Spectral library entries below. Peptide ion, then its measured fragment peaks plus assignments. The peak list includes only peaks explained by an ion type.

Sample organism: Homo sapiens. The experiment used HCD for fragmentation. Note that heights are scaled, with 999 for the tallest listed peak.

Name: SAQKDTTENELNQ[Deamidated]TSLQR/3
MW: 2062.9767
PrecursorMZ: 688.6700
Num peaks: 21
131.083 45 a2
159.078 58 b2
175.121 172 y1
201.125 30 int SL
226.084 70 int EN-H2O
244.094 142 int EN
303.181 71 y2
416.264 75 y3
488.225 48 b9²⁺
503.299 236 y4
552.752 135 b10²⁺
604.346 429 y5
657.801 62 b12-NH3²⁺
733.386 337 y6
829.428 62 y7-H2O
830.410 81 y7-NH3
847.433 999 y7
861.413 80 b8
960.529 182 y8
975.438 82 b9
1104.486 165 b10
Estimated confidence: 98%

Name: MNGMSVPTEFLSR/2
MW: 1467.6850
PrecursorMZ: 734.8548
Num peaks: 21
120.081 69 F immonium
172.072 22 int NG
175.120 88 y1
229.065 24 b2-NH3
246.092 100 b2
262.152 17 y2
285.102 24 b3-H2O
286.085 13 b3-NH3
303.113 236 b3
375.231 18 y3
475.221 18 int PTEF
504.158 21 b5-NH3
522.307 42 y4
651.353 15 y5
831.433 20 y7-H2O
832.426 25 y7-NH3
849.450 999 y7
948.515 97 y8
1035.553 292 y9
1166.591 47 y10
1223.608 96 y11
Estimated confidence: 99%

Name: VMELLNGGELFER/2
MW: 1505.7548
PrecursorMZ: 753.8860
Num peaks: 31
120.081 23 F immonium
175.119 164 y1
203.122 459 a2
215.139 105 int EL-CO
227.176 26 int LL
228.135 110 int LN
231.117 430 b2
243.134 95 int EL
261.090 137 int ME
304.162 148 y2
338.207 46 int ELL-H2O
356.218 62 int ELL
360.159 426 b3
374.174 205 int MEL
445.250 100 a4
451.230 220 y3
473.244 291 b4
487.261 106 int MELL
564.315 148 y4
683.349 48 b6-NH3
693.359 81 y5
700.370 64 b6
750.380 224 y6
807.400 537 y7
904.416 94 y8-NH3
921.444 999 y8
1017.504 71 y9-NH3
1034.528 487 y9
1147.613 209 y10
1259.629 33 y11-NH3
1276.651 179 y11
Estimated confidence: 99%

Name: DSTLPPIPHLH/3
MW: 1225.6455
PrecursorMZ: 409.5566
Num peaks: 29
110.072 377 H immonium
156.077 999 y1
175.072 521 a2
183.150 416 int LP-CO
185.056 36 b2-H2O
187.145 278 int TL-CO
197.129 435 int TL-H2O
203.067 167 b2
211.145 321 int LP
215.140 73 int TL
235.120 529 int PH
251.151 76 y2-H2O
269.161 335 y2
286.104 547 b3-H2O
308.198 261 int LPP
348.205 286 int IPH
399.188 81 b4-H2O
405.736 85 y7²⁺
417.201 53 b4
485.266 76 y4-H2O
496.243 36 b5-H2O
503.274 968 y4
514.255 42 b5
542.315 69 int PPIPH
558.341 50 int PIPHL
593.300 74 b6-H2O
655.394 292 int PPIPHL
713.413 394 y6
810.466 148 y7
Estimated confidence: 99%

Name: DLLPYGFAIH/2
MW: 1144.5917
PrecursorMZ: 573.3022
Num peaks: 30
110.071 87 H immonium
120.081 62 F immonium
136.076 60 Y immonium
156.077 364 y1
183.149 32 int LP-CO
201.123 978 a2
205.097 17 int GF
211.143 20 int LP
229.118 999 b2
233.128 221 int PY-CO
251.149 17 y2-H2O
261.123 94 int PY
269.160 119 y2
276.133 71 int GFA
318.144 99 int PYG
340.197 112 y3
342.202 62 b3
368.158 20 int YGF
389.219 30 int GFAI
402.705 433 y7²⁺
439.194 47 int YGFA
459.246 37 y8²⁺
465.212 92 int PYGF
487.266 41 y4
536.250 384 int PYGFA
544.287 269 y5
649.333 297 int PYGFAI
707.350 225 y6
804.402 667 y7
917.483 37 y8
Estimated confidence: 99%

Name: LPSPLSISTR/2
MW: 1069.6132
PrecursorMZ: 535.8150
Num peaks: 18
157.097 189 int PS-CO
158.092 18 y1-NH3
167.082 34 int PS-H2O
175.120 45 y1
183.150 501 a2
185.092 322 int PS
211.145 422 b2
280.166 286 b3-H2O
298.177 404 b3
363.201 180 y3
387.232 58 y7²⁺
395.232 29 b4
476.284 133 y4
479.274 150 y9²⁺
563.317 576 y5
676.405 125 y6
773.455 999 y7
860.486 789 y8
Estimated confidence: 99%